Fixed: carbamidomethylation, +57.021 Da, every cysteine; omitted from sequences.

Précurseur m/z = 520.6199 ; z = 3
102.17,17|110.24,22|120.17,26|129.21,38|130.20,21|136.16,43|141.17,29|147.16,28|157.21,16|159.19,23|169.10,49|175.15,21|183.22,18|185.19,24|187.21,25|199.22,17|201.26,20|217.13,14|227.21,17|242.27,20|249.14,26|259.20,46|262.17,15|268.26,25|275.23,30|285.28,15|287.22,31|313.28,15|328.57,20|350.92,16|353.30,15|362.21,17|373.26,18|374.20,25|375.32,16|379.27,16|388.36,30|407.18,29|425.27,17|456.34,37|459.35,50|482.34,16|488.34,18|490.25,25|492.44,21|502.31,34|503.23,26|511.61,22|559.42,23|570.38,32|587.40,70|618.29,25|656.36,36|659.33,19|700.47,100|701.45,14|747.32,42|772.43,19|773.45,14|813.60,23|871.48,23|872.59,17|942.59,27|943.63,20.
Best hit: M(+15.99)TLQQEIIQALGAK
Confidence in the match: confident
Runners-up: none found
Calculated monoisotopic mass: 1558.8389 Da
Bonds covered: 11 of 13
Explained peaks:
102.17,17 = ?|110.24,22 = ?|120.17,26 = a1|129.21,38 = y1-H2O|130.20,21 = ?|136.16,43 = ?|141.17,29 = ?|147.16,28 = y1|157.21,16 = ?|159.19,23 = ?|169.10,49 = ?|175.15,21 = ?|183.22,18 = ?|185.19,24 = ?|187.21,25 = ?|199.22,17 = ?|201.26,20 = ?|217.13,14 = ?|227.21,17 = ?|242.27,20 = ?|249.14,26 = b2|259.20,46 = ?|262.17,15 = ?|268.26,25 = ?|275.23,30 = y3|285.28,15 = ?|287.22,31 = ?|313.28,15 = ?|328.57,20 = ?|350.92,16 = y7²⁺|353.30,15 = ?|362.21,17 = b3|373.26,18 = ?|374.20,25 = ?|375.32,16 = ?|379.27,16 = ?|388.36,30 = y4|407.18,29 = ?|425.27,17 = ?|456.34,37 = ?|459.35,50 = y5|482.34,16 = ?|488.34,18 = ?|490.25,25 = b4|492.44,21 = ?|502.31,34 = ?|503.23,26 = ?|511.61,22 = ?|559.42,23 = ?|570.38,32 = y6-NH3|587.40,70 = y6|618.29,25 = b5|656.36,36 = y12²⁺|659.33,19 = ?|700.47,100 = y7|701.45,14 = y7 isotope|747.32,42 = b6|772.43,19 = ?|773.45,14 = ?|813.60,23 = y8|871.48,23 = ?|872.59,17 = ?|942.59,27 = y9|943.63,20 = y9 isotope.

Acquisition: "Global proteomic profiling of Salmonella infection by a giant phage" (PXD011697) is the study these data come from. Experimental condition: organism: Salmonella enterica serovar Typhimurium; material: cells; medium: M9CA medium with glucose. The peptides come from proteins digested with trypsin. Note that the instrument was Orbitrap Fusion Lumos. Fragment m/z values are accurate only to about 0.5.